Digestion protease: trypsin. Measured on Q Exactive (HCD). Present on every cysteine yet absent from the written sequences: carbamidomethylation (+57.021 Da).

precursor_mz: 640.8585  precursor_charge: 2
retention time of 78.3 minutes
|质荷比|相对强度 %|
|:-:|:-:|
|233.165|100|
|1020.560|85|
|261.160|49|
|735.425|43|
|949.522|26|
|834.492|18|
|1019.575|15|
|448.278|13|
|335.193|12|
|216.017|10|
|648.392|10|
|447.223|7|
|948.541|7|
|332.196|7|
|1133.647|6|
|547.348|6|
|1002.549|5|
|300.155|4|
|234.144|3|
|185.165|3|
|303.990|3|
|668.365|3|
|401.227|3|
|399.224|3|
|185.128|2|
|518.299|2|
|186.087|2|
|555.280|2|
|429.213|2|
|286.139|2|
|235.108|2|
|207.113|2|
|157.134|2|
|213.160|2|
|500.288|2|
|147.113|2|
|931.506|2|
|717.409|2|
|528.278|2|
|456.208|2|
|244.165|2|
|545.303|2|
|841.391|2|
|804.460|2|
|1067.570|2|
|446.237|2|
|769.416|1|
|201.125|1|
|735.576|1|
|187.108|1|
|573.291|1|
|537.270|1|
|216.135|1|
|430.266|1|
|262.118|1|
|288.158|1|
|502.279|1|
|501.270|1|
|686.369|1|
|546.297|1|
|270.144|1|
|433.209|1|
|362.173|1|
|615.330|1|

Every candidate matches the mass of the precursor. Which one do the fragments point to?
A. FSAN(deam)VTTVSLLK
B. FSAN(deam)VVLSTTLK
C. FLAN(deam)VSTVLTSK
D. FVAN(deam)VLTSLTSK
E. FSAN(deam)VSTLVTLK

Option C: FLAN(deam)VSTVLTSK. Looking at matched b and y ions, we get 3 for A, 3 for B, 15 for C, 6 for D and 3 for E.

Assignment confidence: very high, 99%
Ion assignments: y(1)+ (147.113); y(2)+ (234.144); y(3)+ (335.193); y(4)+ (448.278); y(5)+ (547.348); y(6)+ (648.392); y(7)+ (735.425); y(8)+ (834.492); y(9)+ (949.522); y(10)+ (1020.560); y(11)+ (1133.647); b(2)+ (261.160); b(3)+ (332.196); b(4)+ (447.223); b(5)+ (546.297); y(2)-H2O+ (216.135); y(4)-H2O+ (430.266); y(7)-H2O+ (717.409); y(9)-H2O+ (931.506); y(10)-H2O+ (1002.549); b(4)-H2O+ (429.213); b(5)-H2O+ (528.278); a(2)+ (233.165); a(5)+ (518.299); int. LA-CO (157.134); int. LA (185.128); int. VL-CO (185.165); int. VS (187.108); int. TV (201.125); int. VL (213.160); int. AN(deam)V (286.139); int. LAN(deam) (300.155); int. LAN(deam)V (399.224)